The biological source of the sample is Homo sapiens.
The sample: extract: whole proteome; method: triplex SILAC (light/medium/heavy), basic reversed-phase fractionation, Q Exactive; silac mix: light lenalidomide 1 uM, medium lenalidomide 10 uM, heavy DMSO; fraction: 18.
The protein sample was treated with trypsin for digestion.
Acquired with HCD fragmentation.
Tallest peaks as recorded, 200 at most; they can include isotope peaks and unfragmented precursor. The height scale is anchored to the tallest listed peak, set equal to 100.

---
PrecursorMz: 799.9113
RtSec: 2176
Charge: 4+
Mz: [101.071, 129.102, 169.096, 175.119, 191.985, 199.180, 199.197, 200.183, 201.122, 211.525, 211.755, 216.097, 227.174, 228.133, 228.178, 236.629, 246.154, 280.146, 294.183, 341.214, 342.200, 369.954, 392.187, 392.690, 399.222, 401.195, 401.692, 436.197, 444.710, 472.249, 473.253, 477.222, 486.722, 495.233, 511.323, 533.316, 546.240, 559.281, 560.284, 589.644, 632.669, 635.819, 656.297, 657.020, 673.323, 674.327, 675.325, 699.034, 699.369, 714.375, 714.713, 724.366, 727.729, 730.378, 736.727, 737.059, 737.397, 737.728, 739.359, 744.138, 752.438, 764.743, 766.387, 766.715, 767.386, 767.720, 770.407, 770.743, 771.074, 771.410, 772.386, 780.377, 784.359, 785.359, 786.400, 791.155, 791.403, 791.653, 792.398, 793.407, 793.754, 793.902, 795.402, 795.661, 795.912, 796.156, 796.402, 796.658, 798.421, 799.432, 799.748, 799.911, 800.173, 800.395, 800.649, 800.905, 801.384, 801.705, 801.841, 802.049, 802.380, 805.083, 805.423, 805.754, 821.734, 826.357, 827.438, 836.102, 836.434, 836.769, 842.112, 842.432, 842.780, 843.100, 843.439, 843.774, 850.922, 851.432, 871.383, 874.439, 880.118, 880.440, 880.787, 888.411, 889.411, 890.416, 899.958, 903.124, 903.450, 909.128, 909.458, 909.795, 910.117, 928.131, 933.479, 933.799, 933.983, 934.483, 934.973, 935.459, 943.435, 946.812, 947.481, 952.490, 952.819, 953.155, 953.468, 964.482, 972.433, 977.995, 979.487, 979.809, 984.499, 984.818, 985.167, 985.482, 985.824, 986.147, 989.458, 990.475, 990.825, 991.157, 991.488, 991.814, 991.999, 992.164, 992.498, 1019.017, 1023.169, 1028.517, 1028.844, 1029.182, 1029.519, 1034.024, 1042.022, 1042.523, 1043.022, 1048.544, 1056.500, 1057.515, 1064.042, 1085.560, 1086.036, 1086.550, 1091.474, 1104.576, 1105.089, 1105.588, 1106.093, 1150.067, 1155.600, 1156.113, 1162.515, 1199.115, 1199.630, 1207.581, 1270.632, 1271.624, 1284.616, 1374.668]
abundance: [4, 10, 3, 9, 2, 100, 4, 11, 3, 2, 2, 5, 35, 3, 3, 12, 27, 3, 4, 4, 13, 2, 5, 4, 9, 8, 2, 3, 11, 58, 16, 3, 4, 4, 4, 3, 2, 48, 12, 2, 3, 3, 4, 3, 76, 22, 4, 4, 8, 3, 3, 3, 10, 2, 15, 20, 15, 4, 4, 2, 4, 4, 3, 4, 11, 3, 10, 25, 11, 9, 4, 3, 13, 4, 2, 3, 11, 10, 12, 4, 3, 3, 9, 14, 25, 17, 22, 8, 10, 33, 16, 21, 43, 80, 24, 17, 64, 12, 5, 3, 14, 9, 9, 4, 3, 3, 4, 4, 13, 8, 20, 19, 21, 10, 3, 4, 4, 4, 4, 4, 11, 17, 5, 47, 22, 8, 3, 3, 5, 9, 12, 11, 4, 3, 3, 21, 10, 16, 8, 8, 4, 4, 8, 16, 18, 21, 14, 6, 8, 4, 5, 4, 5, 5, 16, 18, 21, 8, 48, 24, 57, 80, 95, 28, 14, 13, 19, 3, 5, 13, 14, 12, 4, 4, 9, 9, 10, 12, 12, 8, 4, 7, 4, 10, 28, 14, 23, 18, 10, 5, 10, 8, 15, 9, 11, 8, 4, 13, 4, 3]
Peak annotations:
| m/z | ion |
|---|---|
| 175.119 | y1 +R |
| 246.154 | y2 +A |
| 472.249 | y4 +PE |
| 236.629 | y4^2 |
| 559.281 | y5 +S |
| 280.146 | y5^2 |
| 673.323 | y6 +N |
| 401.195 | y7^2 +Q |
| 888.411 | y8 +S |
| 444.710 | y8^2 |
| 989.458 | y9 +T |
| 495.233 | y9^2 |
| 1270.632 | y12 +PAI |
| 635.819 | y12^2 |
| 714.375 | y19^3 |
| 933.479 | y25^3 |
| 952.490 | y26^3 +G |
| 990.825 | y27^3 +D |
| 1028.517 | y28^3 +L |
| 227.174 | b2 +LL |
| 342.200 | b3 +D |
| 399.222 | b4 +G |
| 1284.616 | b12 |
| 699.034 | b19^3 |
| 1104.576 | b20^2 +I |
| 736.727 | b20^3 |
| 770.407 | b21^3 +T |
| 842.112 | b23^3 +SQ |
| 880.118 | b24^3 +N |
| 909.128 | b25^3 +S |
| 984.499 | b27^3 +PE |
| 656.297 | y6-17 |
| 784.359 | y7-17 |
| 392.187 | y7-18^2 |
| 871.383 | y8-17 |
| 436.197 | y8-17^2 |
| 972.433 | y9-17 |
| 486.722 | y9-17^2 |
| 199.180 | a2 |
| 795.402 | prec-18^4 |
| 795.661 | prec-17^4 |
| 799.911 | prec^4 |
| 169.096 | internal PA |
| 216.097 | internal SQ |
| 101.071 | immonium Q |
| 200.183 | a2 isotope |
| 228.178 | b2 isotope |
| 392.690 | y7-18^2 isotope |
| 473.253 | y4 isotope |
| 560.284 | y5 isotope |
| 674.327 | y6 isotope |
| 675.325 | y6 2nd isotope |
| 699.369 | b19^3 isotope |
| 714.713 | y19^3 isotope |
| 737.059 | b20^3 isotope |
| 737.397 | b20^3 2nd isotope |
| 737.728 | b20^3 3rd isotope |
| 770.743 | b21^3 isotope |
| 771.074 | b21^3 2nd isotope |
| 771.410 | b21^3 3rd isotope |
| 785.359 | y7-17 isotope |
| 795.912 | prec-17^4 isotope |
| 796.156 | prec-17^4 2nd isotope |
| 796.402 | prec-17^4 3rd isotope |
| 889.411 | y8 isotope |
| 890.416 | y8 2nd isotope |
| 909.458 | b25^3 isotope |
| 909.795 | b25^3 2nd isotope |
| 952.819 | y26^3 isotope |
| 953.155 | y26^3 2nd isotope |
| 991.157 | y27^3 isotope |
| 991.488 | y27^3 2nd isotope |
| 991.814 | y27^3 3rd isotope |
| 1028.844 | y28^3 isotope |
| 1029.182 | y28^3 2nd isotope |
| 1029.519 | y28^3 3rd isotope |
Top candidate: LLDGPSTEKDLDEKKKEPAITSQNSPEAR, almost certain, 99%
PTMs: none | Molecular formula: C135H226N38O51 | Monoisotopic mass: 3195.6259 Da | Backbone bonds with an ion: 16 of 28 | Protein match: Transcription elongation factor A protein 1 (TCEA1, P23193) | Taxon: Homo sapiens | Residues the ladder does not order: P5-D10, L11-D12, E13-E17, P18-A19, P26-E27